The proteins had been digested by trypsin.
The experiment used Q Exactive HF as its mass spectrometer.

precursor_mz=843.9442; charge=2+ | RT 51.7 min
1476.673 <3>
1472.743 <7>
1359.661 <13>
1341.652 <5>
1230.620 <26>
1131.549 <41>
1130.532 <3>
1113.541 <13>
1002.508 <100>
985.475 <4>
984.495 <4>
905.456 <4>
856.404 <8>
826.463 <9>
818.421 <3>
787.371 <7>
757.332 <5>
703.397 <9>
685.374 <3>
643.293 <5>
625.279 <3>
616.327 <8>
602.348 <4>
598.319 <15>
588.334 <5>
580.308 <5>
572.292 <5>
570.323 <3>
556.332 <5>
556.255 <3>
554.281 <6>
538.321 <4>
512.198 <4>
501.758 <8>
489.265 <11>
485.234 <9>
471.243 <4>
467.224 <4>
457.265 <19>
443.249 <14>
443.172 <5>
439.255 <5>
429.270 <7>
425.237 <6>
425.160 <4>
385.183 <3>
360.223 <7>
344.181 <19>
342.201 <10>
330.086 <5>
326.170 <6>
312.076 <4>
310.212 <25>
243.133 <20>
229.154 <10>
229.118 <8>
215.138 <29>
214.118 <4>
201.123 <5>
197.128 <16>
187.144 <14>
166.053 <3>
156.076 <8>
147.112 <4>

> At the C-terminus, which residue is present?
That is lysine (K).

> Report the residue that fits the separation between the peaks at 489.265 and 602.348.
The step is 113.083; leucine or isoleucine (L/I) has residue mass 113.084 and matches it.

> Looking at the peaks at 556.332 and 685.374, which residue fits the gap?
The two peaks differ by 129.042; this matches glutamate (E), residue mass 129.043.

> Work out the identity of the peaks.
147.11 [y1], 360.22 [y3], 489.27 [y4], 602.35 [y5], 703.40 [y6], 818.42 [y7], 905.46 [y8], 1002.51 [y9], 501.76 [y9++], 1131.55 [y10], 1230.62 [y11], 1359.66 [y12], 1472.74 [y13], 215.14 [b2], 457.27 [b4], 556.33 [b5], 685.37 [b6], 229.15 [y2-NH3], 985.48 [y9-NH3], 1113.54 [y10-H2O], 1341.65 [y12-H2O], 197.13 [b2-H2O], 310.21 [b3-H2O], 439.26 [b4-H2O], 538.32 [b5-H2O], 187.14 [a2], 429.27 [a4], 201.12 [int EV-CO], 214.12 [int NV], 229.12 [int EV], 243.13 [int LE], 326.17 [int VEP], 342.20 [int LEV], 344.18 [int TLE], 443.25 [int TLEV], 471.24 [int LEVE], 643.29 [int PSDTIE]

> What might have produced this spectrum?
ITLEVEPSDTIENVK
Certainty: very high